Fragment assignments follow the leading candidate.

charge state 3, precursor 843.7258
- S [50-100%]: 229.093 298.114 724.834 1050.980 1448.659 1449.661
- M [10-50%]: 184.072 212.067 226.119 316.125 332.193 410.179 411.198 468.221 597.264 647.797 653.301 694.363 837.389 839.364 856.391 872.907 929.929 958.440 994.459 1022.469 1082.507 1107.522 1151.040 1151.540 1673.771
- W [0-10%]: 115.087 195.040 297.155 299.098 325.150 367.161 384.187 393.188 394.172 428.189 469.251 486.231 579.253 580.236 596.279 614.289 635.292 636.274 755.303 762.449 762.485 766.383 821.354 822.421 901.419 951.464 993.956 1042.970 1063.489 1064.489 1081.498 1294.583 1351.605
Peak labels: y(4) 332.193, y(5) +H 469.251, y(7) +PQ 694.363, y(8) +Q 822.421, y(9) +E 951.464, y(10) +M 1082.507, y(12) +PD 1294.583, y(12)²⁺ 647.797, y(13) +G 1351.605, y(14) +P 1448.659, y(14)²⁺ 724.834, y(16) +PQ 1673.771, y(16)²⁺ 837.389, y(17)²⁺ +A 872.907, y(18)²⁺ +G 901.419, y(19)²⁺ +G 929.929, y(20)²⁺ +G 958.440, y(21)²⁺ +A 993.956, y(22)²⁺ +G 1022.469, y(23)²⁺ +G 1050.980, y(24)²⁺ +L 1107.522, y(25)²⁺ +S 1151.040, b(2) +NN 229.093, b(3) +S 316.125, b(5) +LG 486.231, b(7) +GA 614.289, b(11) 856.391, b(13) +PQ 1081.498, b(2)-NH3 212.067, b(3)-H2O 298.114, b(3)-NH3 299.098, b(4)-H2O 411.198, b(5)-H2O 468.221, b(7)-H2O 596.279, b(7)-NH3 597.264, b(8)-H2O 653.301, b(11)-NH3 839.364, b(13)-H2O 1063.489, internal-PQ 226.119, internal-APQ 297.155, internal-PGPD 367.161, y(21)²⁺+i 994.459, y(25)²⁺+i 1151.540, y(14)+i 1449.661
Proposed peptides:
1. NNSLGGAGGGAPQPGPDMEQPQHGGAK (0.99)
Molecular formula: C103H161N35O38S; Theoretical neutral mass: 2528.1462 Da; Precursor mass error: +3.7 ppm; Share of listed intensity explained: 89%; Cleavages seen: 19 of 26; Source protein: AT-rich interactive domain-containing protein 1B (ARID1B, Q8NFD5); Species: Homo sapiens; Precursor neutral mass: 2528.156 Da; Order not fixed by the main ion series: P12-Q13, P16-D17, P21-Q22, G24-K27

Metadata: Organism of origin: Homo sapiens. Experimental condition: strain: U2OS; material: cells; extract: SUMO-modified peptides enriched; method: Q Exactive HF, fractionated; fraction: fraction 2. Fragmentation was done with HCD.